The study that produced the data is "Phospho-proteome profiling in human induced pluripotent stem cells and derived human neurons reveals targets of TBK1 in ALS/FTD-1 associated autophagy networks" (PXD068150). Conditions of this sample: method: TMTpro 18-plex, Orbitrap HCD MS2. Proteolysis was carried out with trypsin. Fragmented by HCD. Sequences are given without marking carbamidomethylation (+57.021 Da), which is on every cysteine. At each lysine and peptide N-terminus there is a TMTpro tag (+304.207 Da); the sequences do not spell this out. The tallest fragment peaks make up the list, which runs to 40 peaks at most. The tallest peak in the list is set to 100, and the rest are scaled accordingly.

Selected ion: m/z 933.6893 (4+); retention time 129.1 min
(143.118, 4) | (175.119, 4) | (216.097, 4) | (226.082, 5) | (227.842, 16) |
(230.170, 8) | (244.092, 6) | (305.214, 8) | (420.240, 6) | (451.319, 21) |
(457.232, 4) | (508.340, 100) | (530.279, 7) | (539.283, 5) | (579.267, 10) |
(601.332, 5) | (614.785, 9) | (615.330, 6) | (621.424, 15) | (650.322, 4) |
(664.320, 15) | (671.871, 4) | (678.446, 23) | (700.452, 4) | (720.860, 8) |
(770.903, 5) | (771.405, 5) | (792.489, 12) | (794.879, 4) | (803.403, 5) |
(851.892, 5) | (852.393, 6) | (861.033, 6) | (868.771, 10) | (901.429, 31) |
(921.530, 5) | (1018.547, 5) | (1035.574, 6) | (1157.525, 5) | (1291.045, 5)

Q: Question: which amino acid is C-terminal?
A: Lysine [K].

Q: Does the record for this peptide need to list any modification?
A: Modified: yes (phosphorylation on T3, oxidation on M10 and oxidation on M13).

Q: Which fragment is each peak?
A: 451.319 [y1 +K], 508.340 [y2 +G], 621.424 [y3 +L], 678.446 [y4 +G], 792.489 [y5 +N], 921.530 [y6 +E], 1035.574 [y7 +N], 457.232 [b4(2+)], 1157.525 [b6 +ED], 579.267 [b6(2+)], 614.785 [b7(2+) +A], 664.320 [b8(2+) +V], 720.860 [b9(2+) +L], 851.892 [b11(2+) +M[Oxidation]D], 1018.547 [y7-NH3], 700.452 [b3-H3PO4], 530.279 [b6-H3PO4(2+)], 615.330 [b8-H3PO4(2+)], 671.871 [b9-H3PO4(2+)], 1291.045 [b20-NH3(2+)], 216.097 [internal NE-CO], 226.082 [internal NE-H2O], 244.092 [internal NE], 305.214 [cleaved tag], 852.393 [b11(2+) M+1]

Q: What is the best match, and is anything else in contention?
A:
1. RRT[Phospho]DEDAVLM[Oxidation]DGM[Oxidation]TESDTASVNENGLGK - 99%

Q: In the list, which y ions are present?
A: y1, y2, y3, y4, y5, y6 and y7.

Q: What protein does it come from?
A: Isoform 2 of RNA-binding protein FXR1 (FXR1, P51114-2), residues 509 to 536.

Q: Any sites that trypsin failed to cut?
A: It contains 2, located after R1 and R2.